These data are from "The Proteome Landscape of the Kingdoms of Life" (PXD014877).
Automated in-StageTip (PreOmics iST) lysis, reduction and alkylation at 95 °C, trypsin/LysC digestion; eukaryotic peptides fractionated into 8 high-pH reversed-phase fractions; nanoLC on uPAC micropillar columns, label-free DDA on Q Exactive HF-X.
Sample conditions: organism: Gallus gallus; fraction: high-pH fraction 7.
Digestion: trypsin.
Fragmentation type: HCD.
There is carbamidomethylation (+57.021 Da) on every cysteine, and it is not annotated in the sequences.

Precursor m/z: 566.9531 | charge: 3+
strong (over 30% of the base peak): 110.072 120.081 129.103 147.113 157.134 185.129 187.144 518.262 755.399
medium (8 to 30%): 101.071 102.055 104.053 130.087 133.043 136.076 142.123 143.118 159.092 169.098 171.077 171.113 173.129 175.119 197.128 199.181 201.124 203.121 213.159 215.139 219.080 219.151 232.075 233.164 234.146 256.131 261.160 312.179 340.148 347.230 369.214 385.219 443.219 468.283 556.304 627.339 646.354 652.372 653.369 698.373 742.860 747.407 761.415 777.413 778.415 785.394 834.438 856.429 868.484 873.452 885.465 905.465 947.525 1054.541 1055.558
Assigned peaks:
755.399  y7
110.072  immonium H
187.144  a2
175.119  y1
627.339  y5
1054.541  y10
868.484  y8
215.139  b2
197.128  b2-H2O
443.219  y3
133.043  immonium C(cam)
556.304  y4
101.071  immonium Q
698.373  y6
104.053  immonium M
742.860  y14(2+)
312.179  y2
102.055  immonium E
Hits:
  ITACAQGELGAALMHR | high
Elemental formula: C70H119N23O22S2
Theoretical neutral mass: 1697.8341 Da
Intensity explained: 27%
Order taken from the database: I1-T2, A3-Q6, G7-E8